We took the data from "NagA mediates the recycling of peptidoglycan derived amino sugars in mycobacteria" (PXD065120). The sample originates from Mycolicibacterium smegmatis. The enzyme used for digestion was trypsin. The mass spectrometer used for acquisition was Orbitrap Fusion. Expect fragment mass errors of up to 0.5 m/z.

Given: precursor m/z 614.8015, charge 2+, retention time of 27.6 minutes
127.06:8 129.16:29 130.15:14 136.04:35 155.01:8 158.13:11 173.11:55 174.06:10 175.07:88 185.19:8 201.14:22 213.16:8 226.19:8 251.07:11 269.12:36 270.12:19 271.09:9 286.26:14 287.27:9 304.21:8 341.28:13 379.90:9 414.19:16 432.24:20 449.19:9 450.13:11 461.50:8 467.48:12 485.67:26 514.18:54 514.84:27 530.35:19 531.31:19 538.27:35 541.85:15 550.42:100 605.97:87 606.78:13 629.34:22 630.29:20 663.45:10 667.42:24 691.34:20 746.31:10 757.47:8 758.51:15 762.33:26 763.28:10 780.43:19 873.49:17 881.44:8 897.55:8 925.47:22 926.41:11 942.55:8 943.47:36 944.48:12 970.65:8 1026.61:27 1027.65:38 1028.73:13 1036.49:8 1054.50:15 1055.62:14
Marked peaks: 136.04 (imm(Y)) | 158.13 (y1-NH3) | 175.07 (y1) | 269.12 (b2-NH3) | 286.26 (b2) | 304.21 (y2) | 432.24 (b3-NH3) | 449.19 (b3) | 538.27 (y4) | 550.42 (y8(2+)) | 605.97 (parent-H2O(2+)) | 667.42 (y5) | 691.34 (b5) | 762.33 (b6) | 763.28 (b6 M+1) | 780.43 (y6) | 925.47 (b7) | 943.47 (y7) | 944.48 (y7 M+1) | 1036.49 (b8-H2O) | 1054.50 (b8)
Call: ERYIEAYER
Certainty: very high
Not ruled out: none found
Modified residues: none
Chemical formula: C54H81N15O18
Matched intensity: 48%
Source protein: Phosphoribosylaminoimidazole-succinocarboxamide synthase (purC, A0R4I0)
Residues: 279-287
Taxon: Mycolicibacterium smegmatis
Measured neutral mass: 1227.588 Da
Order not fixed by the main ion series: none